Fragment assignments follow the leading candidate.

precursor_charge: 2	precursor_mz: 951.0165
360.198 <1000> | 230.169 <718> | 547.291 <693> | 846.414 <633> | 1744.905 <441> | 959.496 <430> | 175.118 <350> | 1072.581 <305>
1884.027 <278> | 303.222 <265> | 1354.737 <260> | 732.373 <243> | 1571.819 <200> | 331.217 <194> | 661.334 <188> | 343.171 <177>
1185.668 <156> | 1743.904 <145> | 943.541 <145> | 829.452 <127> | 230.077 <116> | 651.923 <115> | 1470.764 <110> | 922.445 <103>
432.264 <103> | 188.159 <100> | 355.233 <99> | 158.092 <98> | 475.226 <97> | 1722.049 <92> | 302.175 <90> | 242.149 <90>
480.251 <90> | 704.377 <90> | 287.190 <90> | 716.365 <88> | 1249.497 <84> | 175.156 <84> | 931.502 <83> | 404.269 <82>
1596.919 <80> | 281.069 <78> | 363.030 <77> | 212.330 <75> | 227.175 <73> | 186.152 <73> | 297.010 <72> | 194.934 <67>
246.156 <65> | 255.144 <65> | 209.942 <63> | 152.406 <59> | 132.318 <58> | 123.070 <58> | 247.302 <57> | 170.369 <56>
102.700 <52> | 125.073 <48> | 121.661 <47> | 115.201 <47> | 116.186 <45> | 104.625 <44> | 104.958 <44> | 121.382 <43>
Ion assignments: 175.118 is y1 +R, 246.156 is y2 +A, 360.198 is y3 +N, 475.226 is y4 +D, 716.365 is y6 +QI, 829.452 is y7 +L, 1354.737 is y12, 331.217 is b1 +(tmt)-T, 432.264 is b2 +T, 547.291 is b3 +D, 661.334 is b4 +N, 732.373 is b5 +A, 846.414 is b6 +N, 959.496 is b7 +I, 1072.581 is b8 +L, 1185.668 is b9 +L, 158.092 is y1-NH3, 343.171 is y3-NH3, 303.222 is a1, 404.269 is a2, 704.377 is a5, 931.502 is a7, 227.175 is int. IL, 230.077 is int. DN, 242.149 is int. LQ, 355.233 is int. LLQ, 230.169 is tag ion
First choice: (tmt)-TTDNANILLQIDNAR
ID confidence: 99%
Mods: a TMT 6/10/11-plex tag on the N-terminus | Elemental formula: C77[13C]4H138N23[15N]O28 | Monoisotopic mass: 1900.0217 Da | Backbone bonds with an ion: 13 of 14 | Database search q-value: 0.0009 | Neutral mass: 1900.018 Da | Termini: one end was not made by the enzyme

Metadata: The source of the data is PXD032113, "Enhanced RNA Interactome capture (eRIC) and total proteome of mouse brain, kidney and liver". Origin (species): Mus musculus. Organ cryosections UV-crosslinked (254 nm) or not, lysed, poly(A) RNPs captured on LNA2.T beads and RNase-eluted; SP3 digestion, TMT10plex labelling, high-pH fractionation; nano-LC C18 on Orbitrap Fusion Lumos, positive DDA. Experimental condition: strain: C57BL/6J; genotype: wild type. Enzyme used for proteolysis: trypsin. MS/MS acquired on Orbitrap Fusion Lumos.